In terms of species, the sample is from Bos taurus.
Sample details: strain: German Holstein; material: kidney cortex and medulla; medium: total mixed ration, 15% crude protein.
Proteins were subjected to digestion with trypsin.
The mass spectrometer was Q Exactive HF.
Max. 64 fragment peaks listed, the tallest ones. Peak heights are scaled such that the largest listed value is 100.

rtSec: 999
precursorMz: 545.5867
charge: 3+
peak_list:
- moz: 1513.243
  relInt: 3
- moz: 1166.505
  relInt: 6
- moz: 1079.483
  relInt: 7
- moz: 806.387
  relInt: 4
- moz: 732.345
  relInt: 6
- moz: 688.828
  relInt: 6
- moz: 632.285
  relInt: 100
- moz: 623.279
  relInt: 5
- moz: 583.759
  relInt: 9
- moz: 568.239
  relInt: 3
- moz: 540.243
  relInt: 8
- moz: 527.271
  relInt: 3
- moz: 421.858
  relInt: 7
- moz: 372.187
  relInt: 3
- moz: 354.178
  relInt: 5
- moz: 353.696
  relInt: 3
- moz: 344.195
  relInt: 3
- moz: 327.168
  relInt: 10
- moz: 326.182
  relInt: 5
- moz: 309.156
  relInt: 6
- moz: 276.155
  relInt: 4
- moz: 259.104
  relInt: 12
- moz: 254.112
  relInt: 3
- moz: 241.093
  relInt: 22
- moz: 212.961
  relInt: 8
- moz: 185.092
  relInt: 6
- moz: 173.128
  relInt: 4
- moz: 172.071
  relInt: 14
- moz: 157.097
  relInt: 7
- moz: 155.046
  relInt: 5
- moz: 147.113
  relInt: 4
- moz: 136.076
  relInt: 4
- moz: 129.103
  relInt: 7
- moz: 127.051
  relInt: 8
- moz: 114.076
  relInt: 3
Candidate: GNSLPSSGEAC[+71.0371]REEK
Confidence: near certain, 99%
Protein's organism: Bos taurus
Peak labels: 632.285 [y11^2]; 241.093 [b3-H2O]; 172.071 [b2]; 259.104 [b3]; 583.759 [y10^2]; 540.243 [y9^2]; 129.103 [y1-H2O]; 1079.483 [y9]; 157.097 [int PS-CO]; 1166.505 [y10]; 732.345 [y13^2]; 185.092 [int PS]; 688.828 [y12^2]; 623.279 [y11-H2O^2]; 155.046 [b2-NH3]; 354.178 [b4-H2O]; 806.387 [y6]; 147.113 [y1]; 276.155 [y2]; 372.187 [b4]; 344.195 [a4]